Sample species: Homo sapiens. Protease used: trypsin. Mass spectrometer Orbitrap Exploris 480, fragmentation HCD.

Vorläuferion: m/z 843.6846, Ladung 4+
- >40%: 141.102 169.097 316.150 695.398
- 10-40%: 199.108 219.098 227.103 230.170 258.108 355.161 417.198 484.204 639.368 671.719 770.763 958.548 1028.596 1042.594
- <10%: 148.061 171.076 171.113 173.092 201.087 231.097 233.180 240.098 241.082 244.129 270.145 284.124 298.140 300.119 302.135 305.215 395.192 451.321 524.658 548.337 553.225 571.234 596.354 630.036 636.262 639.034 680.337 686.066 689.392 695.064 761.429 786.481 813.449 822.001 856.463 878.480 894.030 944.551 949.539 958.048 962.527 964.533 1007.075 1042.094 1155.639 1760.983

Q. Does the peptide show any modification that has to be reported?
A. Yes, it has a TMTpro tag on the N-terminus, a TMTpro tag on K2 and a TMTpro tag on K5.

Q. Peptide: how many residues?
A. Residues: 24.

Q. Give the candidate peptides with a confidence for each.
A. [TMTpro]-SK[TMTpro]EGK[TMTpro]EAGSEPAPEQESTEATPAE, probability 0.99

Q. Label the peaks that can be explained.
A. y1 at 148.061, y2 at 219.098, y3 at 316.150, y4 at 417.198, b6++ at 786.481, b6+++ at 524.658, b7++ at 822.001, b7+++ at 548.337, b9++ at 894.030, b9+++ at 596.354, b10++ at 958.548, b10+++ at 639.368, b11++ at 1007.075, b11+++ at 671.719, b12++ at 1042.594, b12+++ at 695.398, b14++ at 1155.639, b14+++ at 770.763, b15+++ at 813.449, b16+++ at 856.463, y2-H2O at 201.087, y3-H2O at 298.140, b10-H2O++ at 949.539, internal-PA-CO at 141.102, internal-PA at 169.097, internal-TP-CO at 171.113, internal-AT at 173.092, internal-TP at 199.108, internal-EP at 227.103, internal-TE at 231.097, internal-EQ-H2O at 240.098, internal-EQ at 258.108, internal-ATP at 270.145, internal-TEA-H2O at 284.124, internal-TEA at 302.135, internal-PEQ at 355.161, internal-EPAP at 395.192, internal-PEQE at 484.204, internal-PEQES at 571.234, intact tag at 305.215

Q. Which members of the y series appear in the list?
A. y1, y2, y3 and y4.

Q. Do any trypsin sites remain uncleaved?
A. The number of missed sites is 2: after K2 and K5.

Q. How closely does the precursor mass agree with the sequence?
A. That is an error of -3.1 ppm, since the calculated m/z is 843.6872.